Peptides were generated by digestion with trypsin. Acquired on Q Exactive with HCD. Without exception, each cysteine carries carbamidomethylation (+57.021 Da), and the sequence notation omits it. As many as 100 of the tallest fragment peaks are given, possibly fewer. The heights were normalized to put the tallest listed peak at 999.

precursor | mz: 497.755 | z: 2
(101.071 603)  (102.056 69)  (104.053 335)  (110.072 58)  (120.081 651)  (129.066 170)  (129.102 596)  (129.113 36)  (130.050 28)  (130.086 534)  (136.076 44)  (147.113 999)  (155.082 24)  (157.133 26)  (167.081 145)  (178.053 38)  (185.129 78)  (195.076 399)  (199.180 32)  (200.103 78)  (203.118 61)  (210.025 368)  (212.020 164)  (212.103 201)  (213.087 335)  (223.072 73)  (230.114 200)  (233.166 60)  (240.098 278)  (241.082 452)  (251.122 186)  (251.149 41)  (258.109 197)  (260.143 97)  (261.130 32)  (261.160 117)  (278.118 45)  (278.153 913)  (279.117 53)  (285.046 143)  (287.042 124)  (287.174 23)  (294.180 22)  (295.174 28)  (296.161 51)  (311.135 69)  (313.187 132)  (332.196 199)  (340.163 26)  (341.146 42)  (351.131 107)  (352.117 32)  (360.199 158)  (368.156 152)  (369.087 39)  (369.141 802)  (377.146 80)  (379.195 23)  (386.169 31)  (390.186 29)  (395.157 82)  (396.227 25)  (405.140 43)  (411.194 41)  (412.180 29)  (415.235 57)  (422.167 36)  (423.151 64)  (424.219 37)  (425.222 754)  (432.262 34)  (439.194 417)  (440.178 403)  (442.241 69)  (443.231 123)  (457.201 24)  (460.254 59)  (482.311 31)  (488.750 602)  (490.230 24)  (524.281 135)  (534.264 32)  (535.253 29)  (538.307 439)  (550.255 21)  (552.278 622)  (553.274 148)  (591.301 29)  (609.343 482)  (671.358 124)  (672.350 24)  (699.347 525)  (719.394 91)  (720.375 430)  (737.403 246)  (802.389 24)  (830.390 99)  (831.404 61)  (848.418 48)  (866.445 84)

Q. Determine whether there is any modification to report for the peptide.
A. Modifications to report: none.

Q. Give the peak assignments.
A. a1 = 101.071; immonium E = 102.056; immonium M = 104.053; immonium F = 120.081; y1-18 = 129.102; y1-17 = 130.086; y1 = 147.113; int(AL-28) = 157.133; int(AL) = 185.129; int(QA) = 200.103; a2 = 230.114; int(LF-28) = 233.166; b2-18 = 240.098; b2-17 = 241.082; int(FM-28) = 251.122; b2 = 258.109; y2-18 = 260.143; y2-17 = 261.130; int(LF) = 261.160; y2 = 278.153; int(FM) = 279.117; int(QAL) = 313.187; int(ALF) = 332.196; b3-18 = 368.156; b3-17 = 369.141; b3 = 386.169; y3 = 425.222; b4-18 = 439.194; b4-17 = 440.178; b4 = 457.201; int(QALF) = 460.254; precursor-18^2 = 488.750; y4 = 538.307; b5-18 = 552.278; y5 = 609.343; b6-18 = 699.347; y6-17 = 720.375; y6 = 737.403; b7-18 = 830.390; y7 = 866.445

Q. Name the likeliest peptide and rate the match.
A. QEQALFMK [99%]

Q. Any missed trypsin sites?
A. Zero missed sites.

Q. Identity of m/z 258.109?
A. The peak at m/z 258.109 comes from b2, that is, the first 2 residues (QE), charge 1+.

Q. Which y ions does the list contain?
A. y1, y2, y3, y4, y5, y6 and y7.

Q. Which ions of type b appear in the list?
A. b2, b3 and b4.